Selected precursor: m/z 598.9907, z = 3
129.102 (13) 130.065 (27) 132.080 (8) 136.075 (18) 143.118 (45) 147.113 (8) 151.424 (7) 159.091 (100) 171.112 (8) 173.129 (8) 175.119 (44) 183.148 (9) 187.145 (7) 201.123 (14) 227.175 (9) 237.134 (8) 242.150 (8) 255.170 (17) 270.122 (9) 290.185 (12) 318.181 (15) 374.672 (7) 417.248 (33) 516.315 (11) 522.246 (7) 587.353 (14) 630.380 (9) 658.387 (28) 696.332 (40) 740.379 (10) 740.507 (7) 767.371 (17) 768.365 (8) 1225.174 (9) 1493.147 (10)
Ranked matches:
1) (cam)-IFVVAAALWAGYSVDR, strong, 90%
PTMs: carbamidomethylation on the N-terminus
Chemical formula: C85H127N21O22
Calculated monoisotopic mass: 1793.9465 Da
Precursor mass error: +2.1 ppm
Intensity explained: 65%
Cleavages seen: 9 of 15
Protein match: Multifunctional protein CAD (CAD, P27708)
Order taken from the database: A7-W9, G11-D15
Peak assignments: 136.075 is imm. Y, 143.118 is a1, 159.091 is imm. W, 171.112 is b1, 175.119 is y1, 242.150 is internal VAA, 290.185 is a2, 318.181 is b2, 417.248 is b3, 516.315 is b4, 587.353 is b5, 658.387 is b6, 696.332 is y6, 767.371 is y7

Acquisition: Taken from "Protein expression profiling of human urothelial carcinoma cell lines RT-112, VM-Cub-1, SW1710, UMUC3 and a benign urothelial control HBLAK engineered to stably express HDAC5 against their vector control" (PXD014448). Taxon: Homo sapiens. For digestion, trypsin was used. Fragmentation was carried out by HCD, with Q Exactive as the instrument.